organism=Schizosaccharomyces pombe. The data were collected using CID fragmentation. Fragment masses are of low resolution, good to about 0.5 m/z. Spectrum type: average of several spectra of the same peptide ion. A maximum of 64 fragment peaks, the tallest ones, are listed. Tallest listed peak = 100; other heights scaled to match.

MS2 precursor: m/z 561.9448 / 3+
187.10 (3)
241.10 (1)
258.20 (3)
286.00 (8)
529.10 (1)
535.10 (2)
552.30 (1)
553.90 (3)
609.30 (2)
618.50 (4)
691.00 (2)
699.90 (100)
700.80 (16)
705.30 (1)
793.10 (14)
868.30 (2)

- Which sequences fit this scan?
  1) VWYETHYGILMGSK (confidence 99%)

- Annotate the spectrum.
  {"y12++": 699.90, "y13++": 793.10, "b2+": 286.00, "y11++": 618.50, "y10++": 553.90, "a2+": 258.20, "y12-H2O++": 691.00, "y8+": 868.30, "y7+": 705.30}

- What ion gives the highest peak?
  Ion: y12++. m/z: 699.90. Corresponds to the last 12 residues (YETHYGILMGSK), charge 2+.

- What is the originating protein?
  Small ribosomal subunit protein eS8A (rps801, O14049), residues 111 to 124; the same sequence is also encoded elsewhere (other genes: 1).

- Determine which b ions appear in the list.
  b2.

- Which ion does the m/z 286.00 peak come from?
  The annotation at m/z 286.00 is b2+, which stands for the first 2 residues (VW), charge 1+.